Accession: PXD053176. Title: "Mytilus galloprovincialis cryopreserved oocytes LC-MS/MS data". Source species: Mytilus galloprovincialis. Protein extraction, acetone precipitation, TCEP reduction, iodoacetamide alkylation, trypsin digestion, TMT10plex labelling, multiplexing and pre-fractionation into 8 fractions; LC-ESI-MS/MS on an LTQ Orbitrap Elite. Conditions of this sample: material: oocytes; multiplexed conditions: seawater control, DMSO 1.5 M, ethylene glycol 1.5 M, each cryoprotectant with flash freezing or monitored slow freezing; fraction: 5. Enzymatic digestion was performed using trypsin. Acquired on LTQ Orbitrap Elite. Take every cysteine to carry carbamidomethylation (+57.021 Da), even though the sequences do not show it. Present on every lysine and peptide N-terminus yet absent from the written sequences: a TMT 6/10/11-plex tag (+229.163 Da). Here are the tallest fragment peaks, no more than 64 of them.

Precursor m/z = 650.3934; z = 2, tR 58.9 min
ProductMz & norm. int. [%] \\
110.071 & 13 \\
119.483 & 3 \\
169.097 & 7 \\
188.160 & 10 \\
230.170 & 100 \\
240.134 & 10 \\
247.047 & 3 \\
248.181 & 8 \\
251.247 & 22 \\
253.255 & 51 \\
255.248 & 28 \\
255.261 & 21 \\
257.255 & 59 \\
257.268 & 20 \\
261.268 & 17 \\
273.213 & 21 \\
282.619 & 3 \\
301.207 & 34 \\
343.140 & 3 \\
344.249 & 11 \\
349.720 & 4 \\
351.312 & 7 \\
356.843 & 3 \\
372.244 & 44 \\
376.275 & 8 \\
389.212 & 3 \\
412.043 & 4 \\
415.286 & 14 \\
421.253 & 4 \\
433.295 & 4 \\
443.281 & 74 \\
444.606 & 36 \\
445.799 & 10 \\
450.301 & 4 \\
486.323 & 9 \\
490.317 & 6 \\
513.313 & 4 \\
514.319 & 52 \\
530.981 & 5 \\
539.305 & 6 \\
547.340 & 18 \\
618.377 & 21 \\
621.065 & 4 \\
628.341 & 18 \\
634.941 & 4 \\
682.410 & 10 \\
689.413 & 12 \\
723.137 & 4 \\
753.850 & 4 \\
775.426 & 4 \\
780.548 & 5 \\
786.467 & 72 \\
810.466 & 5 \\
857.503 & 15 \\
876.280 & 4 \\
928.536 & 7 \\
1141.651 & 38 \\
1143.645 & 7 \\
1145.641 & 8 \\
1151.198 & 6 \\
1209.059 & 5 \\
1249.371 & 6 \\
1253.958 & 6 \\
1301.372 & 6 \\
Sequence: AAAAPAAGGGK
Match confidence: 99%
PTMs: only the fixed ones
Elemental formula: C51[13C]8H100N14[15N]2O16
Theoretical neutral mass: 1298.7712 Da
Precursor mass error: +0.8 ppm
Matched intensity: 53%
Backbone bonds with an ion: 10 of 10
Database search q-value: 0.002
Protein match: 60S acidic ribosomal protein P0 (p0, B6ZCB2)
Protein positions: 283-293
Measured neutral mass: 1298.772 Da
Peptide ends: one end was not made by the enzyme
Peak assignments:
y1+: 376.275
y2+: 433.295
y3+: 490.317
y4+: 547.340
y5+: 618.377
y6+: 689.413
y7+: 786.467
y8+: 857.503
y9+: 928.536
b1+: 301.207
b2+: 372.244
b3+: 443.281
b4+: 514.319
b6+: 682.410
b8+: 810.466
a1+: 273.213
a2+: 344.249
a3+: 415.286
a4+: 486.323
int AP: 169.097
int AAP: 240.134
tag ion: 230.170